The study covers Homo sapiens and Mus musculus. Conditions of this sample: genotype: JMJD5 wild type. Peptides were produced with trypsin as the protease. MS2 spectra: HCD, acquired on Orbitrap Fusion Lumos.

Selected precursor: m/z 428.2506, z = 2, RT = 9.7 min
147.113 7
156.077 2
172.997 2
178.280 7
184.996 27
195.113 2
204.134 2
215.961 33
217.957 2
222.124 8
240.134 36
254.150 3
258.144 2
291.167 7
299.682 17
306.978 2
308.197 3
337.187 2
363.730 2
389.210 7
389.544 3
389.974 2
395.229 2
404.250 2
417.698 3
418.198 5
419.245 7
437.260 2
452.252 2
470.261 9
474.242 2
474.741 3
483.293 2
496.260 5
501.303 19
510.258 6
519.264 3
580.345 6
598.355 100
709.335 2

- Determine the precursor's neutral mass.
  854.487 Da, where the mass equals 2 times (m/z − 1.00728).

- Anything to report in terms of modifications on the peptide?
  None to report.

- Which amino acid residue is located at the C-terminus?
  Lysine, i.e. K.

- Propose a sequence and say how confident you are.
  EKPPISGK
Confidence: 99%
Close rivals: none close

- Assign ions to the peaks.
  y1	147.113
int. PP	195.113
y2	204.134
b2-H2O	240.134
b2	258.144
y3	291.167
y6++	299.682
int. PPI	308.197
b3-H2O	337.187
y7++	363.730
int. PPIS	395.229
y4	404.250
precursor-H2O++	419.245
b4	452.252
y5-H2O	483.293
y5	501.303
y6-H2O	580.345
y6	598.355

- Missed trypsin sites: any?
  No site was missed.

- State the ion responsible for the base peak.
  For m/z 598.355, the assignment is y6: the last 6 residues (PPISGK), charge 1+.

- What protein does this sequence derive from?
  Target of rapamycin complex 2 subunit MAPKAP1 (MAPKAP1, Q9BPZ7, Homo sapiens), residues 131 to 138.

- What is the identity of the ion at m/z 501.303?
  m/z 501.303 is assigned as y5, that is, the last 5 residues (PISGK), charge 1+.